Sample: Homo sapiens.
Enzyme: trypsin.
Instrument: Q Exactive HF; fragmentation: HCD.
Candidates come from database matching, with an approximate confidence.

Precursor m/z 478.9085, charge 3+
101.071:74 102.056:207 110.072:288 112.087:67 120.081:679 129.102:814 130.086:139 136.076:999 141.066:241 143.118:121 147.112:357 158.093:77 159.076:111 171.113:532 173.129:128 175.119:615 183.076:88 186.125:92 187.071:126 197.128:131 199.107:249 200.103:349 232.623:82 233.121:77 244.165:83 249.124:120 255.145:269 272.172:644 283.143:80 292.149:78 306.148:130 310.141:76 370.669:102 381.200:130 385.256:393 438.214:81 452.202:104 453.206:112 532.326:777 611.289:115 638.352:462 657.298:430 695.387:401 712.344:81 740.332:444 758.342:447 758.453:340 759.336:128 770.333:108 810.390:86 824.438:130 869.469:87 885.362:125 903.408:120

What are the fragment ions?
y1 175.119
y2 272.172
y3 385.256
y4 532.326
y5 695.387
y6 824.438
b3 381.200
b5 611.289
b5 2+ 306.148
b6 740.332
b6 2+ 370.669
b7 2+ 452.202
y1-NH3 158.093
y2-NH3 255.145
b4-H2O 2+ 232.623
imm(E) 102.056
imm(H) 110.072
imm(R-NH3) 112.087
imm(F) 120.081
imm(Y) 136.076

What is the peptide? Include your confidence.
{"SRHTEEYFLPR": 0.99}

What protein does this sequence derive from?
Glutamine-dependent NAD(+) synthetase (NADSYN1, Q6IA69), residues 135 to 145.

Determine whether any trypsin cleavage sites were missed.
Yes; the enzyme missed 1, after R2.